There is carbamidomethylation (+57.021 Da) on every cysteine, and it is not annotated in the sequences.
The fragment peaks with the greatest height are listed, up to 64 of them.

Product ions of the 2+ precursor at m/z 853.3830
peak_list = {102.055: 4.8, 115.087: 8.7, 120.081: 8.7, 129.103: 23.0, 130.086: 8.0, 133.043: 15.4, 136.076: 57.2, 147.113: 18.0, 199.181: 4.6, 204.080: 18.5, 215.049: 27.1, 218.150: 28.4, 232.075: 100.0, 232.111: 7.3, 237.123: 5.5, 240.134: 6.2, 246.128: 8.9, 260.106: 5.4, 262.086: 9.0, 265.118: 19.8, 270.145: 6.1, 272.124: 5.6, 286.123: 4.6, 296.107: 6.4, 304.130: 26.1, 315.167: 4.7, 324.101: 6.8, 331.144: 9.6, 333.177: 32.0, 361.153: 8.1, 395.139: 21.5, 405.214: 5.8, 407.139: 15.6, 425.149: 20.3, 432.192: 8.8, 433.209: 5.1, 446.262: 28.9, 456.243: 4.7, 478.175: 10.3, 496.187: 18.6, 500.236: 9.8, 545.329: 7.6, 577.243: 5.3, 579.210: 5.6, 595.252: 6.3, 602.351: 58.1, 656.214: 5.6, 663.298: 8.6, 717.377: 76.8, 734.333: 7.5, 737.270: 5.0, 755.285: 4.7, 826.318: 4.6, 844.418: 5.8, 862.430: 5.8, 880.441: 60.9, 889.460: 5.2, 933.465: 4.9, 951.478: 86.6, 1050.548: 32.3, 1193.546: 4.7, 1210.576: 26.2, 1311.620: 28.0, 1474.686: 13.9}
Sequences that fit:
- ACYTCVAYN[+0.9840]GVLDAK [99%]
Monoisotopic mass: 1704.7487 Da
Protein match: Hemicentin-1-like (LOC116308725, A0A6P8J4T8)
Order taken from the database: A1-C2
Explained peaks:
| m/z | ion |
|---|---|
| 147.113 | y1 |
| 218.150 | y2 |
| 333.177 | y3 |
| 446.262 | y4 |
| 545.329 | y5 |
| 602.351 | y6 |
| 717.377 | y7 |
| 880.441 | y8 |
| 951.478 | y9 |
| 1050.548 | y10 |
| 1210.576 | y11 |
| 1311.620 | y12 |
| 1474.686 | y13 |
| 232.075 | b2 |
| 395.139 | b3 |
| 496.187 | b4 |
| 656.214 | b5 |
| 755.285 | b6 |
| 826.318 | b7 |
| 129.103 | y1-H2O |
| 130.086 | y1-NH3 |
| 315.167 | y3-H2O |
| 862.430 | y8-H2O |
| 933.465 | y9-H2O |
| 1193.546 | y11-NH3 |
| 478.175 | b4-H2O |
| 737.270 | b6-H2O |
| 204.080 | a2 |
| 232.111 | int(CV-CO) |
| 237.123 | int(YT-CO) |
| 260.106 | int(CV) |
| 262.086 | int(TC) |
| 265.118 | int(YT) |
| 272.124 | int(N[+0.9840]GV) |
| 296.107 | int(CY-CO) |
| 324.101 | int(CY) |
| 331.144 | int(CVA) |
| 361.153 | int(TCV) |
| 407.139 | int(CYT-H2O) |
| 425.149 | int(CYT) |
| 432.192 | int(TCVA) |
| 133.043 | imm(C(cam)) |
| 136.076 | imm(Y) |

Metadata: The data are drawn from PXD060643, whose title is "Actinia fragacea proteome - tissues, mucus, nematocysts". Taxon: Actinia fragacea. The sample: extract: SDT buffer protein extract, trypsin digest. Protease for the digest: trypsin. MS instrument: Q Exactive HF | fragmentation: HCD.